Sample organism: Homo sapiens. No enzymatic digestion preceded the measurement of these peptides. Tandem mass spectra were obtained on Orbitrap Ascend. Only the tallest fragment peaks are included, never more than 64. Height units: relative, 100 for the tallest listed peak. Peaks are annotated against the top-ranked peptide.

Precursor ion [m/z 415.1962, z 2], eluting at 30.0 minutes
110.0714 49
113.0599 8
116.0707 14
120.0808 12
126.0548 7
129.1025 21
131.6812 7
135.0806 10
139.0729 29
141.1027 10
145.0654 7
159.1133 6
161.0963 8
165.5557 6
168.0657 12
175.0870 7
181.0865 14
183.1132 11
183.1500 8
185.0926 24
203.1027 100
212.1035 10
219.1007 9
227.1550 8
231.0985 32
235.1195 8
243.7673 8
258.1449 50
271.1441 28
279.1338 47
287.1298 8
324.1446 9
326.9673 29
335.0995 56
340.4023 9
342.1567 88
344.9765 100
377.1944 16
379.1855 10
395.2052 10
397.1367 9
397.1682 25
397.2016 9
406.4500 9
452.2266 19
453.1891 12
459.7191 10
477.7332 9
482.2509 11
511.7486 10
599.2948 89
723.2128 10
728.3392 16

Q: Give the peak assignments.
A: imm(H) (110.0714); imm(F) (120.0808); a2 (203.1027); b2 (231.0985); y3 (258.1449); int. FGH (342.1567); y4-H2O (377.1944); y4 (395.2052); y5 (452.2266); y6 (599.2948); y7 (728.3392)

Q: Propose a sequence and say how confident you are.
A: TEFGHPAA, probability 99%